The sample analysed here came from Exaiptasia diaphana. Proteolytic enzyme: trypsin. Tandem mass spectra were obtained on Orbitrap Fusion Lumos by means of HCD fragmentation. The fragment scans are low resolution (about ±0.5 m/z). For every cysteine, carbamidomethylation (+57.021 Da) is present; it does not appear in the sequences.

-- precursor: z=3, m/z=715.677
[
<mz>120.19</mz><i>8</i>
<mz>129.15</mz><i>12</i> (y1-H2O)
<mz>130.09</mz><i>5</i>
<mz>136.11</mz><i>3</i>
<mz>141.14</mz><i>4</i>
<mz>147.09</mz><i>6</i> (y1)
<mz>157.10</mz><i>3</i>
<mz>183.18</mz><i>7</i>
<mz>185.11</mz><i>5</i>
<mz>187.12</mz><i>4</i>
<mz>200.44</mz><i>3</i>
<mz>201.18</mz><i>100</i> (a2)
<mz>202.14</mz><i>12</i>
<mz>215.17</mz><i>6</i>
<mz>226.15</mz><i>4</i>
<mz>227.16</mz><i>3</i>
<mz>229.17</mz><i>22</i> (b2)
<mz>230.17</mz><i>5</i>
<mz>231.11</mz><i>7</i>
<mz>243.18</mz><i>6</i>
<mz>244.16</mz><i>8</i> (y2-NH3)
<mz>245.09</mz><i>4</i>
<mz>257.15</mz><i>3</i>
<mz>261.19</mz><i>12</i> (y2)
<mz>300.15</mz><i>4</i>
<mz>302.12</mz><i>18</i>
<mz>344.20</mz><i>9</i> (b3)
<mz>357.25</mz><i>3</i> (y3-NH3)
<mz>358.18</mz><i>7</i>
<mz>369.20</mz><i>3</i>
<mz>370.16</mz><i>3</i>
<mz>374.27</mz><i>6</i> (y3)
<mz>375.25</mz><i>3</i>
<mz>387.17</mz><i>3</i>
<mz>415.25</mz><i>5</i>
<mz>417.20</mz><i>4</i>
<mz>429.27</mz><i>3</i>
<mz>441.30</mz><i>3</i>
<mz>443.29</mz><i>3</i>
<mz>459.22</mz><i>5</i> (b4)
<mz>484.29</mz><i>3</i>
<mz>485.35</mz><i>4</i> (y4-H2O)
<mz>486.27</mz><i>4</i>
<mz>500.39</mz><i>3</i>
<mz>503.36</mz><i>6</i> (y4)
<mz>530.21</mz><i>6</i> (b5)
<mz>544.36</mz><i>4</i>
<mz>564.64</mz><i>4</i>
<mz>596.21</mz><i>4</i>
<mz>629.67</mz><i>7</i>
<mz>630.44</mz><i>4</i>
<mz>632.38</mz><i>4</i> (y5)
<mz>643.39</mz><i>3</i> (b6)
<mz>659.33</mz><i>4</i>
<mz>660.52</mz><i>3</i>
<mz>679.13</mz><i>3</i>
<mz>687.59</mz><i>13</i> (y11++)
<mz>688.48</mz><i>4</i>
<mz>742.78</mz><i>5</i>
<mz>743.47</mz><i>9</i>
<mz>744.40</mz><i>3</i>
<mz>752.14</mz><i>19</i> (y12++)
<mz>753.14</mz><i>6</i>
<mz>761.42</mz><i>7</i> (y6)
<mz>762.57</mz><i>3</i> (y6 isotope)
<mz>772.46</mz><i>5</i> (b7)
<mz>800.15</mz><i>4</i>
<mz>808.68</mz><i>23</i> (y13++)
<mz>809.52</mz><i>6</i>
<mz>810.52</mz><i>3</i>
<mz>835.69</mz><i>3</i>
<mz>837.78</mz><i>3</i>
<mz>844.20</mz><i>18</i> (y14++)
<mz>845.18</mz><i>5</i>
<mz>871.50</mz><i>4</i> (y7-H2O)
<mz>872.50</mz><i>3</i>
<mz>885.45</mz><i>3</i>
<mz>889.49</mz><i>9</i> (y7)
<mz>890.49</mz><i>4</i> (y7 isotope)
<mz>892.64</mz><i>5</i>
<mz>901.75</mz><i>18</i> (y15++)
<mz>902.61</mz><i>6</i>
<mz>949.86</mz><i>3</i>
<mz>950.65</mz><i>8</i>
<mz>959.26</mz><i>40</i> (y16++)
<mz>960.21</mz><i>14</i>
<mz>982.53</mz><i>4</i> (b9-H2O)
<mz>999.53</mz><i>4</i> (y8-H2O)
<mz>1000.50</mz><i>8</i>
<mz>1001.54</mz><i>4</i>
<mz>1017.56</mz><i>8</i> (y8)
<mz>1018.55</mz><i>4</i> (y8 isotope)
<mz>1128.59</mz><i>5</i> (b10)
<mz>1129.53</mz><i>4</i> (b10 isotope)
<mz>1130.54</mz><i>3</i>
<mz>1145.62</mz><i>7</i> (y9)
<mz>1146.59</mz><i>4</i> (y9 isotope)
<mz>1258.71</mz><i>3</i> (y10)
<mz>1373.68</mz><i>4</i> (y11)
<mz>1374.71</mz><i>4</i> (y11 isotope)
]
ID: DLDDALEDLQQKEEELNK [0.99]
Formula: C89H145N23O38 | Share of listed intensity explained: 59% | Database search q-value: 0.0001